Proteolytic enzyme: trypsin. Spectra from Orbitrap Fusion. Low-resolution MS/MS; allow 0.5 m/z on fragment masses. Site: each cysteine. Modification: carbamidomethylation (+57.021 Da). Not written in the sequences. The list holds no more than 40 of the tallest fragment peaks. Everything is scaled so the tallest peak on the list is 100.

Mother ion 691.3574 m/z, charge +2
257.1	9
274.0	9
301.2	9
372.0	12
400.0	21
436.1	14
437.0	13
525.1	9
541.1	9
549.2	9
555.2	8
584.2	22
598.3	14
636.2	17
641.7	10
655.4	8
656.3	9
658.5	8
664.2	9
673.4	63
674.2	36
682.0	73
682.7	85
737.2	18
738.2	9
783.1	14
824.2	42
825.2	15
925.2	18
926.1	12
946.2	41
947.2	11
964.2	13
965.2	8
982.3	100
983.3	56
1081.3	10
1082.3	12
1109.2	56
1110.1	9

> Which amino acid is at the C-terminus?
Arginine, R.

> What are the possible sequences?
  VSNVGTSTSLNFR, 0.99

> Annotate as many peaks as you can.
mz,ion
372.0,a4
400.0,b4
436.1,y3
541.1,b6-NH3 or y10 2+
549.2,y4
598.3,y11 2+
636.2,y5
641.7,y12 2+
682.0,precursor-H2O 2+
737.2,y6
738.2,y6 M+1
824.2,y7
825.2,y7 M+1
925.2,y8
926.1,y8 M+1
946.2,b10
947.2,b10 M+1
982.3,y9
983.3,y9 M+1
1081.3,y10